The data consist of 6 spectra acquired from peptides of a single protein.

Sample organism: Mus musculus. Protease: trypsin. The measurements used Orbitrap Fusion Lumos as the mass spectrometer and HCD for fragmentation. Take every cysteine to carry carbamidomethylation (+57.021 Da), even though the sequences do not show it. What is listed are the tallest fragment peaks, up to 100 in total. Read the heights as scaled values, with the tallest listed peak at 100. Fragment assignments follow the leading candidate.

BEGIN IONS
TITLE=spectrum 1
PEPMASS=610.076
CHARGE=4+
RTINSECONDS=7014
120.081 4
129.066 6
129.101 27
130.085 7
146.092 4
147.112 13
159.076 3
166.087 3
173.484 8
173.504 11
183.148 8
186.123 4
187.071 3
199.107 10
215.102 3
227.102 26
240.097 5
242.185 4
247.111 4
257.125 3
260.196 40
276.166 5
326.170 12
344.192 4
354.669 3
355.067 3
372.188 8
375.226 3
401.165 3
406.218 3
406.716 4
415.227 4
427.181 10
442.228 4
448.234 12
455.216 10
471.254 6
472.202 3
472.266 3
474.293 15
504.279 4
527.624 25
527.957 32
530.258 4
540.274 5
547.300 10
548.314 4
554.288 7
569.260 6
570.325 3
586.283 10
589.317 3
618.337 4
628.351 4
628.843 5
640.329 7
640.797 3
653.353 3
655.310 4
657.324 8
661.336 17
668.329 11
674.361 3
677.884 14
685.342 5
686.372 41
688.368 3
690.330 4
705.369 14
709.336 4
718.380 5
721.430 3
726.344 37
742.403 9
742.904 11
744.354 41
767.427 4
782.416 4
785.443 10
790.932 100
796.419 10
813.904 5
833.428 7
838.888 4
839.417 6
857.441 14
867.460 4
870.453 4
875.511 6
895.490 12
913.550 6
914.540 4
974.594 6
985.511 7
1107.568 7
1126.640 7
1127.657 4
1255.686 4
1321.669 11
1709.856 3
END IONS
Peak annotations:
147.112,y1 +K
260.196,y2 +I
375.226,y3 +D
474.293,y4 +V
589.317,y5 +D
686.372,y6 +P
785.443,y7 +V
913.550,y8 +K
1126.640,y11 +GGV
1255.686,y12 +E
628.351,y12²⁺
677.884,y13²⁺ +V
742.403,y14²⁺ +E
790.932,y15²⁺ +P
527.624,y15³⁺
186.123,b2 +GK
372.188,b4 +AD
471.254,b5 +V
586.283,b6 +D
657.324,b7 +A
744.354,b8 +S
857.441,b9 +L
688.368,b21³⁺
129.101,y1-H2O
130.085,y1-NH3
242.185,y2-H2O
767.427,y7-H2O
782.416,y15-NH3²⁺
120.081,b3-H2O²⁺
569.260,b6-NH3
726.344,b8-H2O
839.417,b9-H2O
867.460,b18-H2O²⁺
344.192,a4
159.076,internal-AS
187.071,internal-AD
199.107,internal-PE-CO
215.102,internal-DV
227.102,internal-PE
326.170,internal-PEV
401.165,internal-ADVD
427.181,internal-PDVD
455.216,internal-PEVE
527.957,y15³⁺+i
742.904,y14²⁺+i
Call: GKADVDASLPEVEGGVKVPDVDIK
Confidence: very strong, 99%

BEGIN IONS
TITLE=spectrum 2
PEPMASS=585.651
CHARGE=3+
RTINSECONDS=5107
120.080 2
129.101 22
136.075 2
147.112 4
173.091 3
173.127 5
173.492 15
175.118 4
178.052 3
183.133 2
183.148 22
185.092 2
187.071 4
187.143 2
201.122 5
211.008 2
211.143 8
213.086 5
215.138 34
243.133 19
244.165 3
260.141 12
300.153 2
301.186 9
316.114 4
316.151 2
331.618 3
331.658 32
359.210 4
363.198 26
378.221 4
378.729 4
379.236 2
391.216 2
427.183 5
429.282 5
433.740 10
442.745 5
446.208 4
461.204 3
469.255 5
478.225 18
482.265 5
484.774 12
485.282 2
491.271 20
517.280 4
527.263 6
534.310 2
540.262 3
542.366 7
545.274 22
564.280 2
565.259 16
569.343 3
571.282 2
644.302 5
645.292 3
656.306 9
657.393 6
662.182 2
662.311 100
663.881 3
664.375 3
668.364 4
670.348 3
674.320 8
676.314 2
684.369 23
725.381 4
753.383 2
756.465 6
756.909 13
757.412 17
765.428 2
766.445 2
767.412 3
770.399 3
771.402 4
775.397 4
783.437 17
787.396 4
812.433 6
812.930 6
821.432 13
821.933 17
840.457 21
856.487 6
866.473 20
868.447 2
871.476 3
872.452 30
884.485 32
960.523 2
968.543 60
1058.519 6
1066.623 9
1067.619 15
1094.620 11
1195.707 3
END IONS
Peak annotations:
147.112,y1 +K
244.165,y2 +P
301.186,y3 +G
429.282,y4 +K
542.366,y5 +I
657.393,y6 +D
756.465,y7 +V
378.729,y7²⁺
871.476,y8 +D
968.543,y9 +P
484.774,y9²⁺
1067.619,y10 +V
534.310,y10²⁺
1195.707,y11 +K
663.881,y12²⁺ +M
756.909,y14²⁺ +GE
821.432,y15²⁺ +E
243.133,b2 +IE
300.153,b3 +G
787.396,b7
129.101,y1-H2O
812.433,y15-H2O²⁺
812.930,y15-NH3²⁺
215.138,a2
316.114,internal-EGE
359.210,internal-MKV
427.183,internal-PDVD
446.208,internal-GEMK
540.262,internal-PDVDI
668.364,internal-PDVDIK
757.412,y14²⁺+i
821.933,y15²⁺+i
Call: IEGEMKVPDVDIKGPK
Confidence: very strong, 99%
Probably co-isolated: IGRIEDVTPIPSDSTR/3 at m/z 585.98, with y1 175.118, y3 363.198, y4 478.225, y5 565.259, b5 569.343, y6 662.311, b6 684.369, y7 775.397, b7 783.437, y8 872.452, b8 884.485, b10 1094.620

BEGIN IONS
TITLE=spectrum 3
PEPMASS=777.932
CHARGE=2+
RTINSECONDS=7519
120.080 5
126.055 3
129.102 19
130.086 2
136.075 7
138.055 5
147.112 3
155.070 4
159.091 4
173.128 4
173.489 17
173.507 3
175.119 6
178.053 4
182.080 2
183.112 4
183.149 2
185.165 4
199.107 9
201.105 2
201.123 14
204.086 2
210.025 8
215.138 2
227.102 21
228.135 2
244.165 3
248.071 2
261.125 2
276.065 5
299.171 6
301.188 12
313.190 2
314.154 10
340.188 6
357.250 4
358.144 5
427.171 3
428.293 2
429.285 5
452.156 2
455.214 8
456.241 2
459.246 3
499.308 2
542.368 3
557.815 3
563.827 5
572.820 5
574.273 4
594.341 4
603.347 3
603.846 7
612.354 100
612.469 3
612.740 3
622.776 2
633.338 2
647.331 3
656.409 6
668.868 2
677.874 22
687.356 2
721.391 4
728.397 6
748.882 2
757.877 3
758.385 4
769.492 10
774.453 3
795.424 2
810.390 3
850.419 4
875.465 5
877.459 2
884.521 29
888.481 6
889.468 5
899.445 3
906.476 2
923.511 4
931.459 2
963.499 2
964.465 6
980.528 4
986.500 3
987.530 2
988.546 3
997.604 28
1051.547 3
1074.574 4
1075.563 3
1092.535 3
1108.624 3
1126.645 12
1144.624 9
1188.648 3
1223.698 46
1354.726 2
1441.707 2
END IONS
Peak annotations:
147.112,y1 +K
244.165,y2 +P
301.188,y3 +G
429.285,y4 +K
542.368,y5 +L
656.409,y6 +N
769.492,y7 +L
884.521,y8 +D
997.604,y9 +I
499.308,y9²⁺
1126.645,y10 +E
563.827,y10²⁺
1223.698,y11 +P
612.354,y11²⁺
1354.726,y12 +M
677.874,y12²⁺
721.391,y13²⁺ +S
201.123,b2 +IS
899.445,b8
129.102,y1-H2O
130.086,y1-NH3
1108.624,y10-H2O
603.347,y11-H2O²⁺
603.846,y11-NH3²⁺
668.868,y12-H2O²⁺
183.112,b2-H2O
314.154,b3-H2O
173.128,a2
199.107,internal-PE-CO
227.102,internal-PE
228.135,internal-LN
340.188,internal-PEI
358.144,internal-MPE
455.214,internal-PEID
Call: ISMPEIDLNLKGPK
Confidence: very strong, 99%

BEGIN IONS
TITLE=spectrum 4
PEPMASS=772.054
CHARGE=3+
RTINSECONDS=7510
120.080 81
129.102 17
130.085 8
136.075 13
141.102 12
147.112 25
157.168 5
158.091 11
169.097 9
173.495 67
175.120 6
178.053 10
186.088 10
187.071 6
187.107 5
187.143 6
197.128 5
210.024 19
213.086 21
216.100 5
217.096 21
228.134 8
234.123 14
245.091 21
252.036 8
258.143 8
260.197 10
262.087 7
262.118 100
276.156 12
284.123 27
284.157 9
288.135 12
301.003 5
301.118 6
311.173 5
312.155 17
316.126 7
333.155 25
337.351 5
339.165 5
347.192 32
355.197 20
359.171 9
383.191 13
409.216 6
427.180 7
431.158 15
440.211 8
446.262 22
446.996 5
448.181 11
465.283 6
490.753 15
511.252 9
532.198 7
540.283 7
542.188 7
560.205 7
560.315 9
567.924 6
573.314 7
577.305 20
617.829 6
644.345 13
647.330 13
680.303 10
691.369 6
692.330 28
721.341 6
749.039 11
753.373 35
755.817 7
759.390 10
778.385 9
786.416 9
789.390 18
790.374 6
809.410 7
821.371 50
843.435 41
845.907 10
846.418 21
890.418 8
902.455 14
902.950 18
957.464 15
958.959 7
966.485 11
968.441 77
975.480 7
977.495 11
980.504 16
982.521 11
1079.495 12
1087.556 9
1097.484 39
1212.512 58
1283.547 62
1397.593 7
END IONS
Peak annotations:
147.112,y1 +K
260.197,y2 +L
560.315,y4 +WN
786.416,y6 +PE
843.435,y7 +G
980.504,y8 +H
490.753,y8²⁺
540.283,y9²⁺ +V
647.330,y11²⁺ +VD
753.373,y13²⁺ +PD
845.907,y15²⁺ +NA
902.455,y16²⁺ +L
966.485,y17²⁺ +Q
169.097,b2 +AP
284.123,b3 +D
383.191,b4 +V
511.252,b5 +Q
809.410,b8 +LNA
129.102,y1-H2O
130.085,y1-NH3
957.464,y17-H2O²⁺
721.341,b7-NH3
141.102,a2
355.197,a4
902.950,y16²⁺+i
Call: APDVQLNAPDVDVHGPEWNLK
Confidence: very strong, 99%

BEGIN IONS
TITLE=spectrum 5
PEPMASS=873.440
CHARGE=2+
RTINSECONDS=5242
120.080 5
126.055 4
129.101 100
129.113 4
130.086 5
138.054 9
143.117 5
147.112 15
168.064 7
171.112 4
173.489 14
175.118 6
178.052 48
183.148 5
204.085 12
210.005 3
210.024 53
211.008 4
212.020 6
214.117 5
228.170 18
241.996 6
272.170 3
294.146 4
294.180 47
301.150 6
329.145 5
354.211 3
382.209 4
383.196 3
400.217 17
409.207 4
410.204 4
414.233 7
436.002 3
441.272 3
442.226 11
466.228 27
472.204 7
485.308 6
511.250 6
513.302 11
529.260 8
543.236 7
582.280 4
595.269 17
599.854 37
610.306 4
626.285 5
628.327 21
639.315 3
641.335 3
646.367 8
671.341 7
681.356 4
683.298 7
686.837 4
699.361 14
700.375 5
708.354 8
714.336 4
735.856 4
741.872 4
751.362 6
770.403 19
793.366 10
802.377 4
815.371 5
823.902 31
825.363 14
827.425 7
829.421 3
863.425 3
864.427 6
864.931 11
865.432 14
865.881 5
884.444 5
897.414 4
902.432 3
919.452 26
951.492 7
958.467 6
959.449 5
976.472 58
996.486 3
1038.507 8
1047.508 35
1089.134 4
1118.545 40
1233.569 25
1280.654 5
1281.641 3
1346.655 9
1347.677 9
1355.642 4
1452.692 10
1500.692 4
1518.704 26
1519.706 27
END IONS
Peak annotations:
147.112,y1 +K
294.180,y2 +F
409.207,y3 +D
466.228,y4 +G
595.269,y5 +E
708.354,y6 +L
919.452,y8 +PN
976.472,y9 +G
1047.508,y10 +A
1118.545,y11 +A
1233.569,y12 +D
1346.655,y13 +L
1518.704,y15 +GD
823.902,y16²⁺ +K
228.170,b2 +VK
400.217,b4 +GD
513.302,b5 +L
628.327,b6 +D
699.361,b7 +A
770.403,b8 +A
827.425,b9 +G
1280.654,b13
1452.692,b15 +GD
129.101,y1-H2O
130.086,y1-NH3
958.467,y9-H2O
959.449,y9-NH3
1500.692,y15-H2O
382.209,b4-H2O
383.196,b4-NH3
681.356,b7-H2O
511.250,b11-NH3²⁺
485.308,a5
864.427,p-H2O²⁺
864.931,p-NH3²⁺
301.150,internal-KGD
414.233,internal-KGDL
120.080,imm. F
865.432,p-NH3²⁺+i
1519.706,y15+i
Call: VKGDLDAAGPNLEGDFK
Confidence: very strong, 99%

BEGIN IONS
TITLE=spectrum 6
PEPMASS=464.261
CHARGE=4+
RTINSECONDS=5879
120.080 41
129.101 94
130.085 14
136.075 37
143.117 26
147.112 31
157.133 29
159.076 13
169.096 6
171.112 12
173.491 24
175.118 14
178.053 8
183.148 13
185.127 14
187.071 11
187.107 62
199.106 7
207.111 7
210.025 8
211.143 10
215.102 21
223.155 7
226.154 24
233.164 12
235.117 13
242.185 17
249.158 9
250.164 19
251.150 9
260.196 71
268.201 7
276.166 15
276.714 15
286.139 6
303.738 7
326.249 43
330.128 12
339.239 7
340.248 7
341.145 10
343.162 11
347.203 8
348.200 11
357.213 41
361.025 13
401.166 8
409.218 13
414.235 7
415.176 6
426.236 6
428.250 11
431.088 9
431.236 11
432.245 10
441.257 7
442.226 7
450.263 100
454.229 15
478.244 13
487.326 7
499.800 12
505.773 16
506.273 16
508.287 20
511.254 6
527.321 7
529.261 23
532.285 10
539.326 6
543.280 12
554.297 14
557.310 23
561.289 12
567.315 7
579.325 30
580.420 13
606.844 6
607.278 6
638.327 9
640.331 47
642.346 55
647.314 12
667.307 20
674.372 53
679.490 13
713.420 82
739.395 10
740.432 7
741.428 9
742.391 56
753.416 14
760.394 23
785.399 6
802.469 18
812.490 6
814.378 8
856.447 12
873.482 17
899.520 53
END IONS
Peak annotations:
147.112,y1 +K
260.196,y2 +L
432.245,y4 +GD
561.289,y5 +E
674.372,y6 +L
802.469,y7 +K
899.520,y8 +P
450.263,y8²⁺
499.800,y9²⁺ +V
557.310,y10²⁺ +D
606.844,y11²⁺ +V
242.185,b2 +IK
428.250,b4 +GE
527.321,b5 +V
642.346,b6 +D
856.447,b8 +VD
532.285,b15³⁺
129.101,y1-H2O
130.085,y1-NH3
357.213,y3-H2O
414.235,y4-H2O
543.280,y5-H2O
441.257,y8-H2O²⁺
286.139,internal-GEV
330.128,internal-DVD
339.239,internal-PKL
401.166,internal-GEVD
640.331,internal-PKLEGD
Call: IKGEVDVDVPKLEGDLK
Confidence: very strong, 99%

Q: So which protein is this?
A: AHNAK nucleoprotein (Ahnak, E9Q616).